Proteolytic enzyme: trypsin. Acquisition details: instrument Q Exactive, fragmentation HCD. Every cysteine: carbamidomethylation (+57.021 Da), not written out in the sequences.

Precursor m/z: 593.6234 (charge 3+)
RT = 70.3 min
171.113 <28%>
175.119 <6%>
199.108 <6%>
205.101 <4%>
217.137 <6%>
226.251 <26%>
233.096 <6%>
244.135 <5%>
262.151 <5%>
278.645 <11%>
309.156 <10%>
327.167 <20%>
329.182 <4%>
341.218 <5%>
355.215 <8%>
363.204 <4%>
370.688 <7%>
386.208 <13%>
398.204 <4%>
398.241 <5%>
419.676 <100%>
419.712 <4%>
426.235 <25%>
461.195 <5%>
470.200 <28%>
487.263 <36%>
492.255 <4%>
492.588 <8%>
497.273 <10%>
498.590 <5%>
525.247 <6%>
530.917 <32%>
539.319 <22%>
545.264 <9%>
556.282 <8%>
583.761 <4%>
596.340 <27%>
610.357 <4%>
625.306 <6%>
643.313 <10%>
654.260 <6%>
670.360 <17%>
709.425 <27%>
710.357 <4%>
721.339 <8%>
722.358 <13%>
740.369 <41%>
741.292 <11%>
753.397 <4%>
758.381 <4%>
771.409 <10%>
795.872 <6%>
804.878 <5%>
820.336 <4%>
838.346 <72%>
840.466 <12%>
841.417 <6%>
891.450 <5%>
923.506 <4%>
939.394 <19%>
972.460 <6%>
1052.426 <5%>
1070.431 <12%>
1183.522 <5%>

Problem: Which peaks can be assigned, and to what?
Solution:
| m/z | ion |
|---|---|
| 175.12 | y1 +R |
| 262.15 | y2 +S |
| 487.26 | y4 +PQ |
| 244.14 | y4++ |
| 654.26 | y5 +S(+79.97) |
| 741.29 | y6 +S |
| 838.35 | y7 +P |
| 419.68 | y7++ |
| 939.39 | y8 +T |
| 470.20 | y8++ |
| 1070.43 | y9 +M |
| 1183.52 | y10 +L |
| 804.88 | y14++ |
| 171.11 | b2 +VA |
| 497.27 | b5 +PTQ |
| 596.34 | b6 +V |
| 709.43 | b7 +L |
| 840.47 | b8 +M |
| 556.28 | y5-H3PO4 |
| 278.65 | y5-H3PO4++ |
| 643.31 | y6-H3PO4 |
| 740.37 | y7-H3PO4 |
| 820.34 | y7-H2O |
| 370.69 | y7-H3PO4++ |
| 841.42 | y8-H3PO4 |
| 461.20 | y8-H2O++ |
| 972.46 | y9-H3PO4 |
| 1052.43 | y9-H2O |
| 795.87 | y14-H2O++ |
| 923.51 | b9-H2O |
| 199.11 | int PT |
| 205.10 | int MT-CO |
| 233.10 | int MT |
| 309.16 | int PTQ-H2O |
| 327.17 | int PTQ |
| 329.18 | int TQV |
| 341.22 | int QVL |
| 398.20 | int APTQ |
| 426.24 | int PTQV |
| 539.32 | int PTQVL |
| 670.36 | int PTQVLM |

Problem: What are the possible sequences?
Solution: VAPTQVLMTPSS(+79.97)PQSR
Reliability: confident, 99%

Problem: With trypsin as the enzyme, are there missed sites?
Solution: Missed cleavages: none.

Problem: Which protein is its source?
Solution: AT-hook motif nuclear-localized protein 10 (AHL10, O22812), residues 303 to 318; it is shared, with other genes numbering 1.